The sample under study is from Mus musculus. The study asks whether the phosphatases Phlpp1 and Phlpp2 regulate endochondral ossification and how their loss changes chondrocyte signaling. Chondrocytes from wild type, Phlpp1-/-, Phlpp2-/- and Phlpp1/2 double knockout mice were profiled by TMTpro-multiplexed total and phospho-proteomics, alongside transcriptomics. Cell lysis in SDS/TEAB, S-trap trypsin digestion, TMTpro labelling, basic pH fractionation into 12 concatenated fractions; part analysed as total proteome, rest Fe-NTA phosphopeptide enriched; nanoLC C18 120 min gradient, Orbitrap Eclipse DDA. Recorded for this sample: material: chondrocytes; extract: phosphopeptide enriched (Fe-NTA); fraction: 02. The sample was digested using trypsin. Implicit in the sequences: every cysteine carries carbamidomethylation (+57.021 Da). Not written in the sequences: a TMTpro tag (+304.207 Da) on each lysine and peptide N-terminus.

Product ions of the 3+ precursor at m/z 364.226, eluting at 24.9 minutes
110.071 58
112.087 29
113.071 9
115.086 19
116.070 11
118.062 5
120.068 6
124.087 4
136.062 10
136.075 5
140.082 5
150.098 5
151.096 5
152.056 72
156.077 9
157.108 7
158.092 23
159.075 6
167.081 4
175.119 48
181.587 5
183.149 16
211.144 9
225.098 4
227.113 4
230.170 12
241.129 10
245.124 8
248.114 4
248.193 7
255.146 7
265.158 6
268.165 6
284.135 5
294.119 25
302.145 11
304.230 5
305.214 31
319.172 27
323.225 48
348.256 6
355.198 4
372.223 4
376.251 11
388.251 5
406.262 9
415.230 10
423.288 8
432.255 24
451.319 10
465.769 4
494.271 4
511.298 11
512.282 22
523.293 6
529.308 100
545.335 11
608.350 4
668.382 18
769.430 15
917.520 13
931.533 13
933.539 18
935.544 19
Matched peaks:
| m/z | ion |
|---|---|
| 175.12 | y1 |
| 319.17 | y3 |
| 432.26 | y4 |
| 529.31 | y5 |
| 265.16 | y5++ |
| 406.26 | b1 |
| 157.11 | y1-H2O |
| 158.09 | y1-NH3 |
| 245.12 | y2-NH3 |
| 302.15 | y3-NH3 |
| 415.23 | y4-NH3 |
| 511.30 | y5-H2O |
| 512.28 | y5-NH3 |
| 668.38 | y6-NH3 |
| 545.34 | b2-NH3 |
| 268.17 | PLG internal |
| 355.20 | PLGS internal |
| 112.09 | imm R-NH3 |
| 305.21 | tag ion |
Top candidate: TRPLGSR
Match probability: 0.98
Other possibilities: n/a
Bond coverage: 5 of 6
Protein match: Tripeptidyl-peptidase 2 (Tpp2, Q64514)
Protein's organism: Mus musculus
Observed mass: 1089.656 Da